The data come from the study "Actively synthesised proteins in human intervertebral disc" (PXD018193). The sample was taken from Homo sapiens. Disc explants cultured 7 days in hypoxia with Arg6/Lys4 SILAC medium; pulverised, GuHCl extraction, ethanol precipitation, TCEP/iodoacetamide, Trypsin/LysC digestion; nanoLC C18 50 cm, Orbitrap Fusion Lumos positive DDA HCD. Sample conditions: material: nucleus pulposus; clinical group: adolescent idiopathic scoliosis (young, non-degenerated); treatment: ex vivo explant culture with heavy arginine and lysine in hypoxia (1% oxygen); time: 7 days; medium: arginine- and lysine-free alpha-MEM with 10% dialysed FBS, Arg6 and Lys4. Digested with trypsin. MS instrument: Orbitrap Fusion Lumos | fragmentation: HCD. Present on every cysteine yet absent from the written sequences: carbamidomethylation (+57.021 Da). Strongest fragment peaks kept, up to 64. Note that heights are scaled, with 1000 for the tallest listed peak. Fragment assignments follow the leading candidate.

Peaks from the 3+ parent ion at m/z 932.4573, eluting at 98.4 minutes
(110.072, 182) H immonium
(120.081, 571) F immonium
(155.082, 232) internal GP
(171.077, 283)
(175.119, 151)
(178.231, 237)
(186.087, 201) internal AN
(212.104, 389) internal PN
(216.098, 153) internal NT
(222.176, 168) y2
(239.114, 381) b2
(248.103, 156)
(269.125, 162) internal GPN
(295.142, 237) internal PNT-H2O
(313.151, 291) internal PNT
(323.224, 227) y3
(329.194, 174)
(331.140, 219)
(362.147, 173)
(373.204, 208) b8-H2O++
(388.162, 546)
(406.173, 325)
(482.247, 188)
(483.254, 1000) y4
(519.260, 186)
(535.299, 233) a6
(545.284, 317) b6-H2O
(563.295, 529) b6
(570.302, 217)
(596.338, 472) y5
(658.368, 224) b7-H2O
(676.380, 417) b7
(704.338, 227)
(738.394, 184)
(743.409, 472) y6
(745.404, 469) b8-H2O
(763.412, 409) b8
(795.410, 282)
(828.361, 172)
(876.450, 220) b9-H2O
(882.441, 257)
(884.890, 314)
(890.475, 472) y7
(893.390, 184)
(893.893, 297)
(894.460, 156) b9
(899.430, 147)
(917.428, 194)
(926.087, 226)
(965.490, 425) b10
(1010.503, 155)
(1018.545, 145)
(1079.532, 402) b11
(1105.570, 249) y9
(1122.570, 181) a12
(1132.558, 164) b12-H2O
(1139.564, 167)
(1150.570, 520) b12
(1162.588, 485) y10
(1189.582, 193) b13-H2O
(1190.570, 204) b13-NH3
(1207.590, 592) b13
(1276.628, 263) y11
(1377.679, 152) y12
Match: HTGPGILSMANAGPNTNGSQFFICTAK(+4), 99%
Molecular formula: C120H183[2H]4N35O38S2
Calculated monoisotopic mass: 2794.3469 Da
Intensity explained: 68%
Bond coverage: 19 of 26
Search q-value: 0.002
Protein: Peptidyl-prolyl cis-trans isomerase A (PPIA, P62937)
Position in protein: 92-118
Measured neutral mass: 2794.350 Da